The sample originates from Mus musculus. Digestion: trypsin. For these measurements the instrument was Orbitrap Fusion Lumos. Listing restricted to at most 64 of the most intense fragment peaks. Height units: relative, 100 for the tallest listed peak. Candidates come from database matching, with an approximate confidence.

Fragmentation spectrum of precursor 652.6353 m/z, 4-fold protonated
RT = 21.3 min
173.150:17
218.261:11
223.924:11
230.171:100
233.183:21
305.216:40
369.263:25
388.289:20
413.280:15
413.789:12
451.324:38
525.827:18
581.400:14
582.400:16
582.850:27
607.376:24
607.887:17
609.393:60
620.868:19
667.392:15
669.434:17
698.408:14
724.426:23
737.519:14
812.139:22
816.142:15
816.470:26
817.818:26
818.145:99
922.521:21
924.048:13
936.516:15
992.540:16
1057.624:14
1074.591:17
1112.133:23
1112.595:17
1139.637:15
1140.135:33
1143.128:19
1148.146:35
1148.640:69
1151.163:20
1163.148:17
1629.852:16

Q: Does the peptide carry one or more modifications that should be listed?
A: Yes. Mods: a TMTpro tag on the N-terminus, a TMTpro tag on K1, a TMTpro tag on K9 and a TMTpro tag on K13.

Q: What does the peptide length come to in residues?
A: It has 13 residues.

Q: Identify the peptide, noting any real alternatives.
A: (+304.21)-K(+304.21)SPENTEGK(+304.21)DGTK(+304.21), secure, 99%

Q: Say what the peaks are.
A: y1 451.324; y3 609.393; y4 724.426; y6^2 607.376; b1 737.519; b1^2 369.263; b4^2 525.827; b5^2 582.850; cleaved tag 305.216

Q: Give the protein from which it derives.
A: High mobility group nucleosome-binding domain-containing protein 3 (Hmgn3, Q9DCB1), residues 5 to 17.

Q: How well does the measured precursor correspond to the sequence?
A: By calculation the m/z is 652.6328, which means an error of +3.8 ppm.

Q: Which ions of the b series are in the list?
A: b1, b4 and b5.